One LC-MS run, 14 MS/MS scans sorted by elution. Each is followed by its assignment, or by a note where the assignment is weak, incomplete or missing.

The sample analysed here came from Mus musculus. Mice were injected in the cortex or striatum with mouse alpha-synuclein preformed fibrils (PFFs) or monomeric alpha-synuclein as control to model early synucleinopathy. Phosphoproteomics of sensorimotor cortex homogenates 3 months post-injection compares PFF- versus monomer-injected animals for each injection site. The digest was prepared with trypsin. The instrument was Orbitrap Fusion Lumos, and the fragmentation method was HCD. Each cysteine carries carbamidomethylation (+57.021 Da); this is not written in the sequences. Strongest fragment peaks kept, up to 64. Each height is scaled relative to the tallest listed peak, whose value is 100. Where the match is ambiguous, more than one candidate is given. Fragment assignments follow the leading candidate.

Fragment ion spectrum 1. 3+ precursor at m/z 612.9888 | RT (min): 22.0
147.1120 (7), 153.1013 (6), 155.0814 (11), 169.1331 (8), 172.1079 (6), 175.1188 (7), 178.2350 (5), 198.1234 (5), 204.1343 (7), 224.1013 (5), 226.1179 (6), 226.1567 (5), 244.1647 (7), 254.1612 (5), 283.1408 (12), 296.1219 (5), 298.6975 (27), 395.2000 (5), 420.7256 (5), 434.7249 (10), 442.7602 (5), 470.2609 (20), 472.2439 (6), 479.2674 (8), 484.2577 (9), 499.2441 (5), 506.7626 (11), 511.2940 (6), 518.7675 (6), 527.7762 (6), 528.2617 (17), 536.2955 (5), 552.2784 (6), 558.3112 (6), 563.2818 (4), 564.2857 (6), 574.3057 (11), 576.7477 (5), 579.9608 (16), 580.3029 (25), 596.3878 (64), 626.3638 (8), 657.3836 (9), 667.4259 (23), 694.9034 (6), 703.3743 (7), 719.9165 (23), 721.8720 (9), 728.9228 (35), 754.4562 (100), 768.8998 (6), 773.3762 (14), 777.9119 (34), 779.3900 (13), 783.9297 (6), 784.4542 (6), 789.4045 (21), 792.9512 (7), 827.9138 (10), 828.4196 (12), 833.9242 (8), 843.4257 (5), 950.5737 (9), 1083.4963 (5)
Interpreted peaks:
147.11  y1
244.16  y2
596.39  y5
298.70  y5++
667.43  y6
754.46  y7
950.57  y9
777.91  y14++
155.08  b2
283.14  b3
536.30  b5
1083.50  b10
226.16  y2-H2O
728.92  y14-H3PO4++
768.90  y14-H2O++
792.95  y15-H3PO4++
789.40  b8-H3PO4
395.20  b8-H3PO4++
198.12  int. PQ-CO
226.12  int. PQ
254.16  int. PR
Possible peptides: {"GPQPRPSS[Phospho]PVSAPVRPK": "80%", "GPQPRPS[Phospho]SPVSAPVRPK": "20%"}
Positional isomers that this scan does not fully resolve.
Species: Mus musculus

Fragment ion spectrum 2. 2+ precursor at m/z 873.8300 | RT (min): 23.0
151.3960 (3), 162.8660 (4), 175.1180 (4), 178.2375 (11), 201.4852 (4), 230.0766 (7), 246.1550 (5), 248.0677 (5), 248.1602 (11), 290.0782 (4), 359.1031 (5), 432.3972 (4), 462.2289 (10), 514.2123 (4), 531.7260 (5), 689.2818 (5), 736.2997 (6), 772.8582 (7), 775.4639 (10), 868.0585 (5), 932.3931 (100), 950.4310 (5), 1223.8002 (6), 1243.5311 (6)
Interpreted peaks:
175.12  y1
246.16  y2
462.23  y4
932.39  y8
689.28  y6-NH3
1243.53  y11-H3PO4
248.07  int. SC
290.08  int. CE
Possible peptides: {"ASSCES[Phospho]IPEEDSEAR": "70%", "AS[Phospho]SCESIPEEDSEAR": "10%", "ASS[Phospho]CESIPEEDSEAR": "5%"}
Positional isomers that this scan does not fully resolve.
Species: Mus musculus

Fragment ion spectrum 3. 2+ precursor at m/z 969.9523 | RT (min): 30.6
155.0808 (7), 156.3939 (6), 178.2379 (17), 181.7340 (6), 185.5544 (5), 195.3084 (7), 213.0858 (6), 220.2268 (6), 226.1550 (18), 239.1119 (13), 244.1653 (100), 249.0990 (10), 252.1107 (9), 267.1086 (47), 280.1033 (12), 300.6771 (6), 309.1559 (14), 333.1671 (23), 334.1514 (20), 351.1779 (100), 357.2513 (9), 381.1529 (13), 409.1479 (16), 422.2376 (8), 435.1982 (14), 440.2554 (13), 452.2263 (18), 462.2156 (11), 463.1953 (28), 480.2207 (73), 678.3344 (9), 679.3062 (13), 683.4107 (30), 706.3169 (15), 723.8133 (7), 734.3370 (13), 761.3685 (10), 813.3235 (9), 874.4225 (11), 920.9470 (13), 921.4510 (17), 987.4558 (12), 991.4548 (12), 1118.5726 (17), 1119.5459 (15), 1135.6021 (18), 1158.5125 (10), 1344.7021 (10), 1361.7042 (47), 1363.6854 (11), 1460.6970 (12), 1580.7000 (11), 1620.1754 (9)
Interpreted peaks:
244.17  y2
357.25  y3
683.41  y7
921.45  y9
351.18  b3
480.22  b4
706.32  b6
226.16  y2-H2O
452.23  y9-H2O++
1135.60  y13-H3PO4
1361.70  y15-H3PO4
333.17  b3-H2O
334.15  b3-NH3
462.22  b4-H2O
463.20  b4-NH3
1158.51  b12-H3PO4
155.08  int. PG
249.10  int. HE-H2O
252.11  int. NH
267.11  int. HE
381.15  int. NHE
Possible peptides: {"VNHEPEPASGAS[Phospho]PGATIPK": "65%", "VNHEPEPAS[Phospho]GASPGATIPK": "20%"}
Positional isomers that this scan does not fully resolve.
Species: Mus musculus

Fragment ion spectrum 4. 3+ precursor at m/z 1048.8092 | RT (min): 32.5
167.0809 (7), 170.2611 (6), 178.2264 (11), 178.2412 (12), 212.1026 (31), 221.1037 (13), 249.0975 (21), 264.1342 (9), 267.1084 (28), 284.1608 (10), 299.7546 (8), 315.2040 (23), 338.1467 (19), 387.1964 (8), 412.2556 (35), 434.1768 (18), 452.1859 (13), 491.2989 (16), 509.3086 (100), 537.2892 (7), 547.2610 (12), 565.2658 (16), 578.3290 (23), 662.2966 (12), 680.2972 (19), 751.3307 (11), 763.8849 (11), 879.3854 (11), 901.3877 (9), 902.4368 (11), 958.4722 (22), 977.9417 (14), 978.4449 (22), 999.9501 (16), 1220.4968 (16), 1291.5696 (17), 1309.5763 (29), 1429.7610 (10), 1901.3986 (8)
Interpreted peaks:
315.20  y3
412.26  y4
509.31  y5
958.47  y9
267.11  b2
338.15  b3
452.19  b4
565.27  b5
680.30  b6
751.33  b7
879.39  b8
1309.58  b13
578.33  y6-H3PO4
763.88  y15-H3PO4++
249.10  b2-H2O
434.18  b4-H2O
547.26  b5-H2O
662.30  b6-H2O
1291.57  b13-H2O
212.10  int. PN
Possible peptides: {"EHANIDAQSGSQAPNPSTTIS[Phospho]PGKS[Phospho]PPPAK": "60%", "EHANIDAQSGSQAPNPS[Phospho]TTISPGKS[Phospho]PPPAK": "15%", "EHANIDAQSGSQAPNPSTT[Phospho]ISPGKS[Phospho]PPPAK": "10%", "EHANIDAQSGSQAPNPST[Phospho]TISPGKS[Phospho]PPPAK": "5%"}
Positional isomers that this scan does not fully resolve.
Species: Mus musculus

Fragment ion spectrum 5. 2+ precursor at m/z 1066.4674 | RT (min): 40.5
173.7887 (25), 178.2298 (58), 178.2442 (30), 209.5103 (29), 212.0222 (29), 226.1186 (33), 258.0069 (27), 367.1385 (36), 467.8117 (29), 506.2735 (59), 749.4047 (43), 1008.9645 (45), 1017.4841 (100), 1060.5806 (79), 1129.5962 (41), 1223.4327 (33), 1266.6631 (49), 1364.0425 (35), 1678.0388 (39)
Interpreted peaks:
506.27  y4
749.40  y7
1060.58  y10
1008.96  y18++
367.14  b3
1129.60  y11-H3PO4
1266.66  y12-H3PO4
1017.48  precursor-H3PO4++
Possible peptides: {"DNHSQADHS[Phospho]PLTTAAPFSR": "90%"}
Modifications: phosphorylation on S9; Precursor mass error: +3.9 ppm; Order taken from the database: N2-H3, S4-S9, P10-T12, T13-A15, P16-R19

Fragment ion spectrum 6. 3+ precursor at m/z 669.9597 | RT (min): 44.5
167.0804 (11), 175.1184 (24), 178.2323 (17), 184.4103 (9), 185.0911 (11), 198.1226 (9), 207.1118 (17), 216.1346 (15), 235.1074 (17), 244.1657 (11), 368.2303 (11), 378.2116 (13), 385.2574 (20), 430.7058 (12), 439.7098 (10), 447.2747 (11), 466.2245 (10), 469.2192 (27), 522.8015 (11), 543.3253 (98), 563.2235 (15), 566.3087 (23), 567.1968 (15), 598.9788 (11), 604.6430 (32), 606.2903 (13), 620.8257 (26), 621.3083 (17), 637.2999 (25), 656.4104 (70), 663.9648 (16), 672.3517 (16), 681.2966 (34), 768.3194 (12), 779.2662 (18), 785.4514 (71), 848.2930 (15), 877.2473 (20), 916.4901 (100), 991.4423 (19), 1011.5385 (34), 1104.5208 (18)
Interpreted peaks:
175.12  y1
385.26  y3
543.33  y5
656.41  y6
785.45  y7
916.49  y8
522.80  y9++
566.31  y10++
672.35  y12++
877.25  b7
368.23  y3-NH3
567.20  b5-H3PO4
779.27  b7-H3PO4
563.22  b10-H3PO4++
637.30  precursor-H3PO4+++
198.12  int. SK-H2O
216.13  int. SK
Possible peptides: {"S[Phospho]RSSS[Phospho]PDSKMELGTPLR": "35%", "SRS[Phospho]SS[Phospho]PDSKMELGTPLR": "25%", "SRSS[Phospho]S[Phospho]PDSKMELGTPLR": "20%", "S[Phospho]RS[Phospho]SSPDSKMELGTPLR": "5%"}
Positional isomers that this scan does not fully resolve.
Species: Mus musculus

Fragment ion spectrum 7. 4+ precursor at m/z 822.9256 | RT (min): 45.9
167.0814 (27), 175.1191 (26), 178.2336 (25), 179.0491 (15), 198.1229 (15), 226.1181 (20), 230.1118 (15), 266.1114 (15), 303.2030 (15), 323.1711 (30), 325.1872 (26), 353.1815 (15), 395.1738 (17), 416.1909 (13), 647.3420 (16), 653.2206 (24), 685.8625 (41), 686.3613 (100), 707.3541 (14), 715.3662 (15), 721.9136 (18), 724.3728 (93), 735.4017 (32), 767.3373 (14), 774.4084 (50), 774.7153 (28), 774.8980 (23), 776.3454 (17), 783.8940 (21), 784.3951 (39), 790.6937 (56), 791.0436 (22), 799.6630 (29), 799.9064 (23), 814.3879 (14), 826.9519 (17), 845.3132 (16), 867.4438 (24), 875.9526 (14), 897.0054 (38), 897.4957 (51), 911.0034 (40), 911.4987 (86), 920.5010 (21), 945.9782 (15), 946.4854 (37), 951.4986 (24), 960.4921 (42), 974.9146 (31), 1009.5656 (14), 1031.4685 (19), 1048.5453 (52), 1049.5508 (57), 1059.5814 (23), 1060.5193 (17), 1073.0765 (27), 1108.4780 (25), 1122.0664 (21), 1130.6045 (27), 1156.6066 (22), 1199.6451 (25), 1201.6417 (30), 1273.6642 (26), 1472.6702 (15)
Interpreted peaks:
175.12  y1
724.37  y8
951.50  y10
1048.55  y11
1273.66  y13
685.86  y14++
783.89  b15++
707.35  y8-NH3
395.17  b7-H2O++
1201.64  b12-H3PO4
774.90  b15-H2O++
826.95  b17-H3PO4++
911.00  b19-H3PO4++
323.17  int. PPQ
325.19  int. QPV
353.18  int. PSPA
784.40  b15++ iso1
911.50  b19-H3PO4++ iso1
1049.55  y11 iso1
Possible peptides: {"RANS[Phospho]VQAARPAPAPVPSPAPPQPVQPGPPGGSR": "85%"}
Modifications: phosphorylation on S4; Precursor mass error: +1.7 ppm; Species: Mus musculus; Order taken from the database: R1-V15, P16-A19, P21-Q22, V24-Q25, P26-S32

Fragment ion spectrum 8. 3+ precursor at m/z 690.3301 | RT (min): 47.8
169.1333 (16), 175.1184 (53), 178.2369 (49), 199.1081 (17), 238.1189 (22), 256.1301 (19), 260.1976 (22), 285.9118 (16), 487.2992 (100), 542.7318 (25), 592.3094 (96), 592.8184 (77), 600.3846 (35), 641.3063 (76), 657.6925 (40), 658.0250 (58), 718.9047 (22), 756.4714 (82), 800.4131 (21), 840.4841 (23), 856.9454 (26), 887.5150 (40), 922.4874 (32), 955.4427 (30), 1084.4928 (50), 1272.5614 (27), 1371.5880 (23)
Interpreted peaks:
175.12  y1
487.30  y4
600.38  y5
756.47  y7
887.52  y8
955.44  b9-H3PO4
1084.49  b10-H3PO4
1272.56  b12-H3PO4
Possible peptides: {"RVT[Phospho]LDGDSEEMGVIPSKR": "50%", "RVTLDGDS[Phospho]EEMGVIPSKR": "40%"}
Positional isomers that this scan does not fully resolve.
Species: Mus musculus

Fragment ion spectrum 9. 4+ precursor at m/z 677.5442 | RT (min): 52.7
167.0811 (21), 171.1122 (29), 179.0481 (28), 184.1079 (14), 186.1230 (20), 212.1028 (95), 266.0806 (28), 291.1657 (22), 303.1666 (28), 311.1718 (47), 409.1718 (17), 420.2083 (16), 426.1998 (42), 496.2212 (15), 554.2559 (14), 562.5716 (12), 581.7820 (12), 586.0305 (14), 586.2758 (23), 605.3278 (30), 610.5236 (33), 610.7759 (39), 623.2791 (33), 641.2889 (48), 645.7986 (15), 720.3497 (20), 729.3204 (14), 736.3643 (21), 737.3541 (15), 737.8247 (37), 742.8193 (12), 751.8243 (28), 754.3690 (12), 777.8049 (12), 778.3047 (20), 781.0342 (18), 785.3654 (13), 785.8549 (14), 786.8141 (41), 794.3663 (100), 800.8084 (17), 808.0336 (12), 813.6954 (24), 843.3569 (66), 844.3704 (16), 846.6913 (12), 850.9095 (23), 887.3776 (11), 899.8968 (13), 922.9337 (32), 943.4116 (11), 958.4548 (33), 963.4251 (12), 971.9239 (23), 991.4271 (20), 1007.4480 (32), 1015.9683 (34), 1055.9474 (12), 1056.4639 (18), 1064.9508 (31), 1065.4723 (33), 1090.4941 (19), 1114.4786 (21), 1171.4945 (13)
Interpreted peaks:
291.17  y3
420.21  y4
605.33  y6
303.17  y6++
720.35  y7
171.11  b2
186.12  y2-H2O
645.80  y12-H3PO4++
786.81  y14-H3PO4++
843.36  y15-H3PO4++
899.90  y16-H3PO4++
943.41  y17-H3PO4++
971.92  y18-H3PO4++
1007.45  y19-H3PO4++
1064.95  y20-H3PO4++
1114.48  y21-H3PO4++
1171.49  y22-H3PO4++
794.37  b9-NH3
311.17  int. VPN
426.20  int. PNVD
554.26  int. PNVDAG
Possible peptides: {"AVPNVDAGSIIS[Phospho]DTERS[Phospho]DDGKESGK": "65%", "AVPNVDAGSIIS[Phospho]DT[Phospho]ERSDDGKESGK": "35%"}
Positional isomers that this scan does not fully resolve.
Species: Mus musculus

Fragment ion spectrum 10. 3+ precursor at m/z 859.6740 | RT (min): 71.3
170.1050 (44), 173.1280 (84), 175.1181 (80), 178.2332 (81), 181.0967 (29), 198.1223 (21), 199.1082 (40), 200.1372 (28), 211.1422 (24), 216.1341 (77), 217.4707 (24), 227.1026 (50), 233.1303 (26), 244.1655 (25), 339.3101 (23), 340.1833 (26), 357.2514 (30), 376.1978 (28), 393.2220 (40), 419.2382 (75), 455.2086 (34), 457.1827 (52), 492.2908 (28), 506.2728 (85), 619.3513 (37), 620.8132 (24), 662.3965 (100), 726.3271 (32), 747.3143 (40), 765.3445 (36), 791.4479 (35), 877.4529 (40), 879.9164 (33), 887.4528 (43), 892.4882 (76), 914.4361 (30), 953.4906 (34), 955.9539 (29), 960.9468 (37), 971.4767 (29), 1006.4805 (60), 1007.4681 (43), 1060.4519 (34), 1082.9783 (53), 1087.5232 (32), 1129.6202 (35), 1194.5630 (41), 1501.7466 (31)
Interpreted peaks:
175.12  y1
419.24  y3
506.27  y4
619.35  y5
877.45  y7
1006.48  y8
1194.56  y10
457.18  b4-H3PO4
Possible peptides: {"HS[Phospho]SYPAGTEEDEGMEEELSPFR": "45%", "HSS[Phospho]YPAGTEEDEGMEEELSPFR": "40%"}
Positional isomers that this scan does not fully resolve.
Species: Mus musculus

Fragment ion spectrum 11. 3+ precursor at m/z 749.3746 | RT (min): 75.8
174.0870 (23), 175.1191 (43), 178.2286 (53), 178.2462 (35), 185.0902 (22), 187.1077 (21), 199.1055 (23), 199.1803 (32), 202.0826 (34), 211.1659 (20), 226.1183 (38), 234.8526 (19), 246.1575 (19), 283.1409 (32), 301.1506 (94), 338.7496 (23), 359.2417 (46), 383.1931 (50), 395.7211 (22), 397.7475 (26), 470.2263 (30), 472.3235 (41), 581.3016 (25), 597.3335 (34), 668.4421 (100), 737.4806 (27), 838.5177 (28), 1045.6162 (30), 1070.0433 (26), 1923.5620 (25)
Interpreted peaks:
175.12  y1
246.16  y2
359.24  y3
472.32  y4
668.44  y6
581.30  y10++
202.08  b2
301.15  b3
737.48  y7-H3PO4
838.52  y8-H3PO4
283.14  b3-H2O
174.09  a2
185.09  int. SP
187.11  int. SV
226.12  int. PQ
383.19  int. DPGL
470.23  int. PGLDS
Possible peptides: {"NSVLSDPGLDSPQTS[Phospho]PVILAR": "95%"}
Modifications: phosphorylation on S15; Precursor mass error: +1.3 ppm; Species: Mus musculus; Order taken from the database: N1-S2, L4-S11, P12-S15, P16-V17

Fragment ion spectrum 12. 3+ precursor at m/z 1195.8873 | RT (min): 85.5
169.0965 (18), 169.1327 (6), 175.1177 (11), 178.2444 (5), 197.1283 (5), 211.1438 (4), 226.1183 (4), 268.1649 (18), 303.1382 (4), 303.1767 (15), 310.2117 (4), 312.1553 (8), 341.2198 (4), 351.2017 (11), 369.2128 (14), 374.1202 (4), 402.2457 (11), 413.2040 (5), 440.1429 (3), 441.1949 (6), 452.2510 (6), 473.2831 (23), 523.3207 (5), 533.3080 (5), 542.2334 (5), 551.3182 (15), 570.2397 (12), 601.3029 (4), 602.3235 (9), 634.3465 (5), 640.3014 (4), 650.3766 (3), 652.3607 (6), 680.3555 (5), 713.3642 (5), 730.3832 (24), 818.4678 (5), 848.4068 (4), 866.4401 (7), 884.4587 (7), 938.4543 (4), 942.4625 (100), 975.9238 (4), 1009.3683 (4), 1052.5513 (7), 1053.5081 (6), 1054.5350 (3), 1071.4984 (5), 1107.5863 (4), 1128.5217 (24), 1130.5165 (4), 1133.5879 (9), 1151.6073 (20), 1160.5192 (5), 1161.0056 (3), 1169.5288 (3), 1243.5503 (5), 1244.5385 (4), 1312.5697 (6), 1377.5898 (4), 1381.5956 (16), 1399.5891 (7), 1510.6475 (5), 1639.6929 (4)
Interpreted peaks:
175.12  y1
303.18  y2
402.25  y3
473.28  y4
602.32  y5
730.38  y6
942.46  y8
1071.50  y9
1128.52  y10
1243.55  y11
452.25  b5
551.32  b6
652.36  b7
884.46  b9
1052.55  b11
1151.61  b12
713.36  y6-NH3
1053.51  y9-H2O
1312.57  y12-H3PO4
1399.59  y13-H3PO4
533.31  b6-H2O
634.35  b7-H2O
866.44  b9-H2O
1133.59  b12-H2O
523.32  a6
169.10  int. PA
169.13  int. VP-CO
197.13  int. VP
211.14  int. PL
268.16  int. PAV
310.21  int. PLV
312.16  int. PVD
369.21  int. TPAV
374.12  int. DEE
413.20  int. TPVD
441.19  int. PVDE
570.24  int. PVDEE
Possible peptides: {"GPSPLVTMTPAVPAVTPVDEESS[Phospho]DGEPDQEAVQR": "75%", "GPSPLVTMTPAVPAVTPVDEES[Phospho]SDGEPDQEAVQR": "15%", "GPSPLVTMTPAVPAVT[Phospho]PVDEESSDGEPDQEAVQR": "5%"}
Positional isomers that this scan does not fully resolve.
Species: Mus musculus

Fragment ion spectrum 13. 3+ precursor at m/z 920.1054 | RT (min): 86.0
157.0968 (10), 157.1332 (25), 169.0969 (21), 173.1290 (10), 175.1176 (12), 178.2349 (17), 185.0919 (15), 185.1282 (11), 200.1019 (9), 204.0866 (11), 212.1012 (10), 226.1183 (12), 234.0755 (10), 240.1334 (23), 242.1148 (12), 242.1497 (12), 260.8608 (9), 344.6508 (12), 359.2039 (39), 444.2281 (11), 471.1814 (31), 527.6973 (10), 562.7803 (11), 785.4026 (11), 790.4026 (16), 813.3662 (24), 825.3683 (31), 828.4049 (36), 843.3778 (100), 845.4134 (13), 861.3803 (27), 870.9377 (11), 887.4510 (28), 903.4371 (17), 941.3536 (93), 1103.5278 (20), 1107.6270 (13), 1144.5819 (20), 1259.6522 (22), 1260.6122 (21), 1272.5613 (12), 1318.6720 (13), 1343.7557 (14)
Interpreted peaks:
175.12  y1
359.20  y3
941.35  y8
471.18  y8++
1272.56  y11
185.13  b2
242.15  b3
903.44  b9
1318.67  b13
843.38  y8-H3PO4
1103.53  y10-H3PO4
157.13  a2
887.45  precursor-H3PO4+++
157.10  int. SP-CO
169.10  int. PA
185.09  int. SP
240.13  int. PAA
Possible peptides: {"AIGTACTLDKLSSPAAFLPACSS[Phospho]PSR": "75%", "AIGTACTLDKLSSPAAFLPACS[Phospho]SPSR": "15%"}
Positional isomers that this scan does not fully resolve.
Species: Mus musculus

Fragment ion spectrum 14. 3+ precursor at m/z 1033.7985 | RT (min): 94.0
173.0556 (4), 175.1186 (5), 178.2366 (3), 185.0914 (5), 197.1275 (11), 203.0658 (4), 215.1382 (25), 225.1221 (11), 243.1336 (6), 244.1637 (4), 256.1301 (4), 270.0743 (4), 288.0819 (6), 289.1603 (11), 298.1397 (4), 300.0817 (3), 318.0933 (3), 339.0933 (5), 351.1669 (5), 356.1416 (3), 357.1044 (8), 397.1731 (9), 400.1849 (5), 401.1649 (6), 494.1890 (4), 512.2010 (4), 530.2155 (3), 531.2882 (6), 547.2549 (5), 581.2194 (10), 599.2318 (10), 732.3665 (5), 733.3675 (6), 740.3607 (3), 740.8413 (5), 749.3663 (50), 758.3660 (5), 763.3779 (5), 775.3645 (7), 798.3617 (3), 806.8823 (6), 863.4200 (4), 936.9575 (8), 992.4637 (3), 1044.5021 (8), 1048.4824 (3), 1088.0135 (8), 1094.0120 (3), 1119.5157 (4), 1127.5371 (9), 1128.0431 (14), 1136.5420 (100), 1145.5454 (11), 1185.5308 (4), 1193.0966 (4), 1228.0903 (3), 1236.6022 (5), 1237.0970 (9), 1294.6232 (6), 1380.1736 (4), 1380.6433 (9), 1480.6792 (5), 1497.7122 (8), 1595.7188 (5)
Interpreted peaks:
175.12  y1
289.16  y3
531.29  y5
1595.72  y13
798.36  y13++
1185.53  y20++
243.13  b2
530.22  b5
763.38  y7-H3PO4
1497.71  y13-H3PO4
749.37  y13-H3PO4++
806.88  y14-H3PO4++
863.42  y15-H3PO4++
936.96  y16-H3PO4++
1044.50  y18-H3PO4++
1088.01  y19-H3PO4++
1136.54  y20-H3PO4++
1193.10  y21-H3PO4++
1236.60  y22-H3PO4++
225.12  b2-H2O
397.17  b4-H2O
512.20  b5-H2O
599.23  b6-H2O
215.14  a2
173.06  int. GD
185.09  int. PS
203.07  int. DS
288.08  int. GDD
300.08  int. DDS-H2O
318.09  int. DDS
400.18  int. PSSQ
401.16  int. LGDD
1237.10  y22-H3PO4++ iso1
Possible peptides: {"ELGDDSLPSSQFLDGMNYLRYS[Phospho]LEGGR": "99%"}
Modifications: phosphorylation on S22; Precursor mass error: +1.4 ppm; Species: Mus musculus; Order taken from the database: E1-L2, G3-D5, S6-L7, P8-D14, G15-S22, L23-E24